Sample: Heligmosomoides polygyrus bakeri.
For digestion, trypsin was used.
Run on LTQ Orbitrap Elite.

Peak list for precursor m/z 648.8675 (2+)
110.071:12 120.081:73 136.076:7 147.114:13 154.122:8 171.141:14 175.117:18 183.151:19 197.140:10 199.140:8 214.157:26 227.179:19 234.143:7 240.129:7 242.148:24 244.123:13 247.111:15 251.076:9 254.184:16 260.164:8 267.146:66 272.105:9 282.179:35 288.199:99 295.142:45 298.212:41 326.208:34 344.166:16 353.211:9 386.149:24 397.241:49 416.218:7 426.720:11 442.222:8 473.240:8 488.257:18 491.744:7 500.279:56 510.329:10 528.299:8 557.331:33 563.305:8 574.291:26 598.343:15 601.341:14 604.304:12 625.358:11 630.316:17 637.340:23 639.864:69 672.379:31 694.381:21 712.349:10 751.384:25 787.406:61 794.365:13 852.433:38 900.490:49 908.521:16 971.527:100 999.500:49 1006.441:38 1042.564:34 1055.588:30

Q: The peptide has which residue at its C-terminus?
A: Residue: lysine (K).

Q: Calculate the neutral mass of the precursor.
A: Evaluating 2 × (m/z − 1.00728) gives 1295.720 Da.

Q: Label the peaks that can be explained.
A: 147.114 y1 +K; 557.331 y5; 694.381 y6 +H; 908.521 y8 +TL; 1055.588 y9 +F; 528.299 y9^2; 242.148 b2 +QL; 473.240 b4-17; 214.157 a2; 639.864 p-18^2; 110.071 immonium H; 120.081 immonium F

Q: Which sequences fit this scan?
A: QLFTLHPELAK 90%

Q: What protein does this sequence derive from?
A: GLOBIN domain-containing protein (HPBE_LOCUS14405, A0A183G022), residues 27 to 37.

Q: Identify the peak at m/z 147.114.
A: m/z 147.114 represents y1, namely the last residue (K), charge 1+.